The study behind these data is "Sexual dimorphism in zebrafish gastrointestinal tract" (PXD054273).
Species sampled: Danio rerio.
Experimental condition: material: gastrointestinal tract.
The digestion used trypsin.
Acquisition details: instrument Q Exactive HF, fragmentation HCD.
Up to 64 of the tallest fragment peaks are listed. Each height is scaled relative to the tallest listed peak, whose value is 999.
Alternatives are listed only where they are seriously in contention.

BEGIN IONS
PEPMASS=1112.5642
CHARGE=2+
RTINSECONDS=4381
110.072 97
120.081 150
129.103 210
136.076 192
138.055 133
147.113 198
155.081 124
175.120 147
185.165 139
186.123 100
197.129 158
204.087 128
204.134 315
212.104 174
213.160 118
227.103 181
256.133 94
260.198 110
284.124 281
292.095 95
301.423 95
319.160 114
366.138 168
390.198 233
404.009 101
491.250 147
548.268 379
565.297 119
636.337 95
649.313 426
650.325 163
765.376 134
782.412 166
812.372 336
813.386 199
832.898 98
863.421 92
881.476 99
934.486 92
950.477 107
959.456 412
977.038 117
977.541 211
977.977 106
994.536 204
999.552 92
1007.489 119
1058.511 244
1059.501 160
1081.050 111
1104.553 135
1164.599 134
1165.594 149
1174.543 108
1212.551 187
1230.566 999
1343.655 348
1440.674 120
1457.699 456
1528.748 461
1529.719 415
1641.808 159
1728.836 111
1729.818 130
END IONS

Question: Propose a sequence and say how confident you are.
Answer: LVGPESLANIGDVFYTGTADGK
Probability correct: 99%

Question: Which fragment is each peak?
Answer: [(120.08, "immonium F"), (129.10, "y(1)-H2O+"), (136.08, "immonium Y"), (147.11, "y(1)+"), (155.08, "internal GP"), (185.17, "a(2)+"), (186.12, "y(2)-H2O+"), (204.13, "y(2)+"), (213.16, "b(2)+"), (227.10, "internal PE"), (284.12, "internal GPE"), (319.16, "y(3)+"), (390.20, "y(4)+"), (491.25, "y(5)+"), (548.27, "y(6)+"), (565.30, "b(6)-H2O+"), (649.31, "y(7)+"), (812.37, "y(8)+"), (881.48, "b(9)+"), (959.46, "y(9)+"), (977.54, "b(10)-NH3+"), (977.98, "y(19)++"), (1058.51, "y(10)+"), (1212.55, "y(12)-H2O+"), (1230.57, "y(12)+"), (1343.66, "y(13)+"), (1440.67, "y(14)-NH3+"), (1457.70, "y(14)+"), (1528.75, "y(15)+"), (1641.81, "y(16)+"), (1728.84, "y(17)+")]

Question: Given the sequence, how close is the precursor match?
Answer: Referenced to the computed m/z of 1112.5602, the error is +3.6 ppm.

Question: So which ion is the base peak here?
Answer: The peak at m/z 1230.566 belongs to y(12)+, i.e. the last 12 residues (GDVFYTGTADGK), charge 1+.

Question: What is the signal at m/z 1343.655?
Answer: The signal at m/z 1343.655 is annotated y(13)+: the last 13 residues (IGDVFYTGTADGK), charge 1+.

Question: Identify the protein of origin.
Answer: Adipocyte plasma membrane-associated protein (apmap, Q803F5), residues 98 to 119.